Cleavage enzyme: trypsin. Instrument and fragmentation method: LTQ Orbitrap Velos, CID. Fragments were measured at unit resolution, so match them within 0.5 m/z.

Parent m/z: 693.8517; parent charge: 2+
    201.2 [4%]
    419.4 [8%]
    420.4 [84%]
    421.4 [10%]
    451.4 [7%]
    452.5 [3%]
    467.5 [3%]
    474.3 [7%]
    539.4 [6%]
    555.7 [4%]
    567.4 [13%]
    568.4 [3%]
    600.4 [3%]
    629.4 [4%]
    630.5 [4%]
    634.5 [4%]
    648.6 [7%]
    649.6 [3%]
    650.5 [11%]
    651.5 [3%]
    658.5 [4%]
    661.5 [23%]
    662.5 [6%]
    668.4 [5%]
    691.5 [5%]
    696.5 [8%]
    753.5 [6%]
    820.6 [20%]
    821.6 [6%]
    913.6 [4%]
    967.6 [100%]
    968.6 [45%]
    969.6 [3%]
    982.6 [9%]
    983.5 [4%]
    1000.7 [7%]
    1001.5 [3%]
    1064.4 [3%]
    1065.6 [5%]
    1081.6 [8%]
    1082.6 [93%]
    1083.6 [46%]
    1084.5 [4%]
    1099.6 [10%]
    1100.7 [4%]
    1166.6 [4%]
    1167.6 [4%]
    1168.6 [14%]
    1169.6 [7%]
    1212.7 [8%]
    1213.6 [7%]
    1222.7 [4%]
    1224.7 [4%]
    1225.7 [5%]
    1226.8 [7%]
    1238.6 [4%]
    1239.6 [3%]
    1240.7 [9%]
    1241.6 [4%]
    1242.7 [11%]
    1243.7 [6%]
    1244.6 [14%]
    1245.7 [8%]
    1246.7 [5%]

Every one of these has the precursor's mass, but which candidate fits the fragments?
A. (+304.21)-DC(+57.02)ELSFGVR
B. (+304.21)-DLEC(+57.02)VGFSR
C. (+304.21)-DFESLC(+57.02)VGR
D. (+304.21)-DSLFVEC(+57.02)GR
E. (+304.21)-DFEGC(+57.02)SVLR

Answer: E
Matching b and y ions: 3 for A, 4 for B, 7 for C, 3 for D and 13 for E.

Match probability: 99%
Assignments:
- 420.4: b_1
- 421.4: b_1 isotope
- 474.3: y_4
- 539.4: a_2
- 567.4: b_2
- 568.4: b_2 isotope
- 634.5: y_5
- 668.4: a_3
- 691.5: y_6
- 696.5: b_3
- 753.5: b_4
- 820.6: y_7
- 821.6: y_7 isotope
- 913.6: b_5
- 967.6: y_8
- 968.6: y_8 isotope
- 982.6: b_6-H2O
- 983.5: b_6-H2O isotope
- 1000.7: b_6
- 1001.5: b_6 isotope
- 1081.6: b_7-H2O
- 1099.6: b_7
- 1100.7: b_7 isotope
- 1212.7: b_8
- 1213.6: b_8 isotope